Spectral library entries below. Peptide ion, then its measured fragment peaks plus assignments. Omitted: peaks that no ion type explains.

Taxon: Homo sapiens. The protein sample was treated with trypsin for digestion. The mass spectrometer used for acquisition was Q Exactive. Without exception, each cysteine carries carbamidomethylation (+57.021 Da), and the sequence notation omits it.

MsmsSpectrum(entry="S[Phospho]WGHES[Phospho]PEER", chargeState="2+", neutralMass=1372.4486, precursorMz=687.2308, m_z=np.array([175.119, 304.162, 433.192, 450.189, 482.181, 530.255, 599.278, 638.245, 728.315, 865.380]), relInt=np.array([68, 62, 18, 24, 37, 100, 13, 90, 77, 20]), label=["y1", "y2", "y7-H3PO4^2+", "b4-H3PO4", "y7^2+", "y4", "y5-H3PO4", "parent-H3PO4^2+", "y6-H3PO4", "y7-H3PO4"])
Conf.: secure, 99%

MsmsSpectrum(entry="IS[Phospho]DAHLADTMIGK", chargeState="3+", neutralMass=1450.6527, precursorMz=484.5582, m_z=np.array([129.102, 130.085, 147.113, 187.107, 204.134, 317.217, 493.261, 620.807, 735.368, 848.455]), relInt=np.array([68, 18, 26, 14, 100, 32, 72, 48, 30, 22]), label=["y1-H2O", "y1-NH3", "y1", "y2-NH3", "y2", "y3", "y9^2+", "y12-H3PO4^2+", "y7", "y8"])
Conf.: secure, 99%